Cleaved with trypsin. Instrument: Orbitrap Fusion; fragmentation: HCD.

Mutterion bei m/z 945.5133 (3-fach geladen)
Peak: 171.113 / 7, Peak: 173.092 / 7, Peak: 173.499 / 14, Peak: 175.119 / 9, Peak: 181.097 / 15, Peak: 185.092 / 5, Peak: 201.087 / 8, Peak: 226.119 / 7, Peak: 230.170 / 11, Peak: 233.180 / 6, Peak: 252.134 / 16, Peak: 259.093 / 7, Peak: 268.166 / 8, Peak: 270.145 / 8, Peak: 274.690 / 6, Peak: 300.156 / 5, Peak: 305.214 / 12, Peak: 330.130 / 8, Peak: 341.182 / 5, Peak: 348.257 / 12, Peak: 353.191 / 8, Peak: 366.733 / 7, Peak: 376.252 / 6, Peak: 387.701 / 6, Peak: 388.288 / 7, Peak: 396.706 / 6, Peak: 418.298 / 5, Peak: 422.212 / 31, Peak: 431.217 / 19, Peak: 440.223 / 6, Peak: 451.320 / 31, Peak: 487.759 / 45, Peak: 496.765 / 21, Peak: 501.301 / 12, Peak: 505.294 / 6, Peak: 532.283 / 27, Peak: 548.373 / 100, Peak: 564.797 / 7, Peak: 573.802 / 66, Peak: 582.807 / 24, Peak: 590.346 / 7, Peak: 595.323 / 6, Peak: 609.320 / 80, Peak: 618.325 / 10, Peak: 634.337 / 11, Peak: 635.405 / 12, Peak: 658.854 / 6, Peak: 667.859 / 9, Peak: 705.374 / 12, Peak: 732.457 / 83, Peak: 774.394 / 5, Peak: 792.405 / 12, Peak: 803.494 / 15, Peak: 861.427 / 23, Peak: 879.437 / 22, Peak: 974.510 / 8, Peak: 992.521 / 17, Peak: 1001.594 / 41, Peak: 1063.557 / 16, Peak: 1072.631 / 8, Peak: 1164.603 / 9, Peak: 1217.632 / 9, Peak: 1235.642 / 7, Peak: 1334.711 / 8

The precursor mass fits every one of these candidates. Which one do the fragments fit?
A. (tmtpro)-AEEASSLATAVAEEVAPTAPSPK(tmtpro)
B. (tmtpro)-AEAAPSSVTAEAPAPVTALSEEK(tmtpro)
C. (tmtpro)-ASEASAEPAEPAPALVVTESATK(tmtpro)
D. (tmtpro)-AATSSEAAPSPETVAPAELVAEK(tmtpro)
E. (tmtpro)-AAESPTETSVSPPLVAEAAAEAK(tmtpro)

Option A. Matched b and y ion counts: 21 for A, 3 for B, 2 for C, 2 for D and 2 for E.

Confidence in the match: confident
Fragment assignments:
171.11 → internal AV
173.09 → internal AT
185.09 → internal PS
201.09 → internal EA
252.13 → internal APT-H2O
259.09 → internal EE
268.17 → internal VAP
270.15 → internal APT
274.69 → y2 2+
300.16 → internal VAE
305.21 → whole tag
330.13 → internal EEA
341.18 → internal APTA
348.26 → a1
366.73 → y4 2+
376.25 → b1
451.32 → y1
501.30 → y7 2+
505.29 → b2
548.37 → y2
634.34 → b3
635.41 → y3
705.37 → b4
732.46 → y4
774.39 → b5-H2O
792.41 → b5
803.49 → y5
861.43 → b6-H2O
879.44 → b6
974.51 → b7-H2O
992.52 → b7
1001.59 → y7
1063.56 → b8
1072.63 → y8
1164.60 → b9
1217.63 → b10-H2O
1235.64 → b10
1334.71 → b11